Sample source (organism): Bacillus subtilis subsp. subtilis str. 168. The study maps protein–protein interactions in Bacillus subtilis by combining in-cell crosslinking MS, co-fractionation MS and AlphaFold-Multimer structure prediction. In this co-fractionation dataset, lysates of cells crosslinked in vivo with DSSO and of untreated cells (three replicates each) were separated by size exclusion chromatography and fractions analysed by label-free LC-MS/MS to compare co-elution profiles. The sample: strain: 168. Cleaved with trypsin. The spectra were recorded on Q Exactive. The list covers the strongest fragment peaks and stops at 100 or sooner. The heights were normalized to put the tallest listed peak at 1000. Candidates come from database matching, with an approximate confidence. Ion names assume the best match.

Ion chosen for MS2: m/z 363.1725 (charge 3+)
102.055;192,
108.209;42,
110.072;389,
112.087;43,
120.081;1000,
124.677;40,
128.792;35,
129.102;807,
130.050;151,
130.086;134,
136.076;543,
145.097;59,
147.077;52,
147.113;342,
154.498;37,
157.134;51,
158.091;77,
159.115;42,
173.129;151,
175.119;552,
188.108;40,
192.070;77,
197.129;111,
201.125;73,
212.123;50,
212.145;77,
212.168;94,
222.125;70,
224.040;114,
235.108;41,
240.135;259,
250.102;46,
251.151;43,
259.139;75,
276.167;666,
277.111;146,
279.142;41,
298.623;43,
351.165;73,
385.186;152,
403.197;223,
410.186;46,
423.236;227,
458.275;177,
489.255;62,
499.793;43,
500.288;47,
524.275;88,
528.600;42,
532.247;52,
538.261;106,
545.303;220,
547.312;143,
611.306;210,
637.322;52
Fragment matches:
| m/z | ion |
|---|---|
| 175.119 | y1 |
| 276.167 | y2 |
| 423.236 | y3 |
| 212.123 | y3^2 |
| 538.261 | y4 |
| 158.091 | y1-NH3 |
| 259.139 | y2-NH3 |
| 240.135 | b2-H2O |
| 403.197 | b3-H2O |
| 532.247 | b4-H2O |
| 102.055 | a1 |
| 112.087 | imm. R-NH3 |
| 120.081 | imm. F |
| 136.076 | imm. Y |
Likeliest peptide: EKYEDFTR
Reliability: very likely
Other possibilities: -
Modifications: none; Precursor error: -2.3 ppm; Explained intensity: 46%; Bond coverage: 4 of 7; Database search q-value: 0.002; Protein match: Gluconate operon transcriptional repressor (gntR, P10585); Neutral mass: 1086.496 Da